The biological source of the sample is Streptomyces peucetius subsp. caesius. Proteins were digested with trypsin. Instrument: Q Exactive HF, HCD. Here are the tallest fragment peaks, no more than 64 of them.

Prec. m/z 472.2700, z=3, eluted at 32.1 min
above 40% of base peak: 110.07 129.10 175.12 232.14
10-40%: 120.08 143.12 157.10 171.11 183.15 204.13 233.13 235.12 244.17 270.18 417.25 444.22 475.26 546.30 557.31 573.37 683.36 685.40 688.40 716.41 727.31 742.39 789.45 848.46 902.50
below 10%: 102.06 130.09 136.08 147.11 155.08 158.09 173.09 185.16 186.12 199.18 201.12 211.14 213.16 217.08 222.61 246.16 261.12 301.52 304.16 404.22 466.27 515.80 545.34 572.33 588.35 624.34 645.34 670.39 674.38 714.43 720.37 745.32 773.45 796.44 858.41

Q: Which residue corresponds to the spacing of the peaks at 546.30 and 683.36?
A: The spacing comes out at 137.06. That corresponds to histidine (H), residue mass 137.06.

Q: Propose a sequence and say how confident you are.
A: HPLTAVLHAAGTAR
How sure: 0.99

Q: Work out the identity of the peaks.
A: y1 +R (175.12) | y2 +A (246.16) | y4 +GT (404.22) | y5 +A (475.26) | y6 +A (546.30) | y7 +H (683.36) | y8 +L (796.44) | b2 +HP (235.12) | y1-NH3 (158.09) | b7-H2O (714.43) | prec-H2O 3+ (466.27) | imm H (110.07)

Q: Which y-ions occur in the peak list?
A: y1, y2, y4, y5, y6, y7 and y8.

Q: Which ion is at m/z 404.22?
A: The signal at m/z 404.22 corresponds to y4, namely the last 4 residues (GTAR), charge 1+.